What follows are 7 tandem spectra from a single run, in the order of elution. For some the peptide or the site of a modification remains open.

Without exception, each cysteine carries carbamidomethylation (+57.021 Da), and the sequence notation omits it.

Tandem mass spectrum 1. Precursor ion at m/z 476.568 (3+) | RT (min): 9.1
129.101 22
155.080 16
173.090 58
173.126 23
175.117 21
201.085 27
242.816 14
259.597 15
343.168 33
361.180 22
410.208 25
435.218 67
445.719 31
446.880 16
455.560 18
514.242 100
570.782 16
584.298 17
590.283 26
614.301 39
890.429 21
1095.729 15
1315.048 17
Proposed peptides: no peptide assigned

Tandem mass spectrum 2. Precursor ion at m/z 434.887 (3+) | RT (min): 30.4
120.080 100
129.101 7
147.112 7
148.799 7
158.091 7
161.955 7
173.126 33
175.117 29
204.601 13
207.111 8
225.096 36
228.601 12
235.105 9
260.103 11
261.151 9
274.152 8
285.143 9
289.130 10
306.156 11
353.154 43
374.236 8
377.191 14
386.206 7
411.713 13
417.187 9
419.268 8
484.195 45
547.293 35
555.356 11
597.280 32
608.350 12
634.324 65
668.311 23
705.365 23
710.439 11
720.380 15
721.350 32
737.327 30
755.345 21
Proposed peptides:
  SHQMLATVGAMR via the M+1 peak [99%]
Fragment assignments: 175.117 y1, 306.156 y2, 377.191 y3, 634.324 y6, 705.365 y7, 225.096 b2, 353.154 b3, 484.195 b4, 597.280 b5, 668.311 b6, 158.091 y1-NH3, 289.130 y2-NH3, 417.187 y4-NH3, 260.103 int QM

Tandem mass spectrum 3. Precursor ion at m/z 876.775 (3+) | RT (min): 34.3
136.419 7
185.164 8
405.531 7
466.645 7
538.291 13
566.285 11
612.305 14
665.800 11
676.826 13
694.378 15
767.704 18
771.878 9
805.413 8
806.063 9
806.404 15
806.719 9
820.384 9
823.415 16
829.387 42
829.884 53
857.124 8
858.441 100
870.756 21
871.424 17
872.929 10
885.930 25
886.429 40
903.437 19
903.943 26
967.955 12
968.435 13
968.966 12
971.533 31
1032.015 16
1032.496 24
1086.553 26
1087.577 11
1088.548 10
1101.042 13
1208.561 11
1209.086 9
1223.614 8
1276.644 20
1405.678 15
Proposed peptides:
  VLDTHKEPQLDEHDLPSMSAPVR(me) [35%]
Fragment assignments: 858.441 y8, 971.533 y9, 1086.553 y10, 1223.614 y11, 612.305 y11++, 676.826 y12++, 903.437 y16++, 967.955 y17++, 1032.015 y18++, 767.704 y20+++, 1208.561 y21++, 566.285 b5, 694.378 b6, 823.415 b7, 1276.644 b11, 1405.678 b12, 771.878 b13++, 829.387 b14++, 885.930 b15++, 805.413 b7-H2O, 806.404 b7-NH3, 820.384 b14-H2O++, 968.966 b17-H2O++, 185.164 a2, 538.291 a5, 870.756 prec-H2O+++, 829.884 b14++ isotope, 886.429 b15++ isotope, 903.943 y16++ isotope

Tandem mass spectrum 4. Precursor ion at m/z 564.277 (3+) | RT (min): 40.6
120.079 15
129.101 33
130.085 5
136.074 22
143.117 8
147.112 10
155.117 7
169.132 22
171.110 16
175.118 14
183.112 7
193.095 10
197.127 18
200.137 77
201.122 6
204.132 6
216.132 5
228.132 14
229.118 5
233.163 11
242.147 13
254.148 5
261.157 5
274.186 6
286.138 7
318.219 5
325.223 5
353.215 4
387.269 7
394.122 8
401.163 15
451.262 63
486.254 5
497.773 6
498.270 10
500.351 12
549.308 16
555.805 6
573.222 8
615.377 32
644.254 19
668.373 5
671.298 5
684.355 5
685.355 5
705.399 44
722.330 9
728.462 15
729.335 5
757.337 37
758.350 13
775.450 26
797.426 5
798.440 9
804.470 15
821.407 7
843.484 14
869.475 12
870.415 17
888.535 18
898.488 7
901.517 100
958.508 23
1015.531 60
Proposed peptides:
  DRGEDALIVYDDLS(-h2o)K [20%]
  DRGEDALIVYD(-h2o)DLSK [10%]
  DRGEDALIVYDD(-h2o)LSK [10%]
Fragment assignments, taking the likeliest candidate: 147.112 y1, 216.132 y2, 722.330 y6, 821.407 y7, 573.222 b5, 644.254 b6, 757.337 b7, 870.415 b8, 129.101 y1-H2O, 130.085 y1-NH3, 729.335 b13-H2O++, 136.074 immonium Y

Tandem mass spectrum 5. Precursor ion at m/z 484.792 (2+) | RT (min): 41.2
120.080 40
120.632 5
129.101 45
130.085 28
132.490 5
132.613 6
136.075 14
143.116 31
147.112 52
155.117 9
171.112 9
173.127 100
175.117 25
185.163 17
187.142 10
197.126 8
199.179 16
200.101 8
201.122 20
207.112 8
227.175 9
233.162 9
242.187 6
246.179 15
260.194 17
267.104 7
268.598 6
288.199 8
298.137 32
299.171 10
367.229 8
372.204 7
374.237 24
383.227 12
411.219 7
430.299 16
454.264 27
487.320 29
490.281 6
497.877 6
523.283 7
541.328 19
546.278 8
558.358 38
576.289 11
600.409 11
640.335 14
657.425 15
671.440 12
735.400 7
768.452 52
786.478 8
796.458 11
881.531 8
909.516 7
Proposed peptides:
  SLD(-h2o)ALIGAVK [90%]
Fragment assignments: 147.112 y1, 246.179 y2, 374.237 y4, 487.320 y5, 600.409 y6, 671.440 y7, 768.452 y8, 881.531 y9, 201.122 b2, 298.137 b3, 129.101 y1-H2O, 130.085 y1-NH3, 173.127 a2, 143.116 int IG-CO, 171.112 int IG, 199.179 int LI-CO, 227.175 int LI

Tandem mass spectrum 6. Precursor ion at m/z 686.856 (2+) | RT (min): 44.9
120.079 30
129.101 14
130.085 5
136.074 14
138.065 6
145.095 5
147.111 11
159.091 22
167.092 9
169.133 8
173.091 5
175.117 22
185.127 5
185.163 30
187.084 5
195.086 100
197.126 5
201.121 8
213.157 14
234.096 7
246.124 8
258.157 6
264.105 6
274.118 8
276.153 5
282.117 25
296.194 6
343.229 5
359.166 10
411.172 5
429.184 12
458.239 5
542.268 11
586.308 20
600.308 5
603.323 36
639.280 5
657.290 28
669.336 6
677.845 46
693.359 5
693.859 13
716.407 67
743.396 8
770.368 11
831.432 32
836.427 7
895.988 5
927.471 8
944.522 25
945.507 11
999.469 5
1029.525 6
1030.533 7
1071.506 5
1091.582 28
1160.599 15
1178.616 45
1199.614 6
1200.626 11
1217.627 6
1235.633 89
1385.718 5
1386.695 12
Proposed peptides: none found

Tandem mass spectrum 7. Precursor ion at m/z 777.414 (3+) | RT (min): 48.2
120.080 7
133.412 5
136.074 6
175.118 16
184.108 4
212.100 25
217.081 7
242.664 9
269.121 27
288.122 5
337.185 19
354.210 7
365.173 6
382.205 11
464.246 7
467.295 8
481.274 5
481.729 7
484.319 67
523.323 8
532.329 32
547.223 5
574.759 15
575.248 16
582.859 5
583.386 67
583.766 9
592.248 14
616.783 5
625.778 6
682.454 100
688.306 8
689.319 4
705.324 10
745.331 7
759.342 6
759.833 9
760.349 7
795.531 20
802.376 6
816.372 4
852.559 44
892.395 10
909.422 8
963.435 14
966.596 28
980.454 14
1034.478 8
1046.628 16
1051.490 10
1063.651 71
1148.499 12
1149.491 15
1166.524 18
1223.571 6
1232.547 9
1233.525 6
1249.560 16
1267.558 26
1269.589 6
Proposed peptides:
  QYYHIGFAADTPNGLVVPVVR(me) [30%]
Fragment assignments: 484.319 y4, 242.664 y4++, 583.386 y5, 682.454 y6, 795.531 y7, 852.559 y8, 966.596 y9, 1063.651 y10, 532.329 y10++, 582.859 y11++, 592.248 b4, 705.324 b5, 909.422 b7, 980.454 b8, 1051.490 b9, 1166.524 b10, 583.766 b10++, 1267.558 b11, 467.295 y4-NH3, 1046.628 y10-NH3, 688.306 b5-NH3, 745.331 b6-NH3, 892.395 b7-NH3, 963.435 b8-NH3, 481.729 b8-H2O++, 1148.499 b10-H2O, 1149.491 b10-NH3, 574.759 b10-H2O++, 575.248 b10-NH3++, 1249.560 b11-H2O, 625.778 b11-NH3++, 759.342 b14-H2O++, 759.833 b14-NH3++, 816.372 b15-NH3++, 184.108 int PN-CO, 212.100 int PN, 217.081 int DT, 269.121 int PNG, 382.205 int PNGL, 481.274 int PNGLV, 120.080 immonium F, 136.074 immonium Y

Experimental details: The sample was digested using trypsin. For these measurements the instrument was Orbitrap Exploris 480 and fragmentation was done by HCD.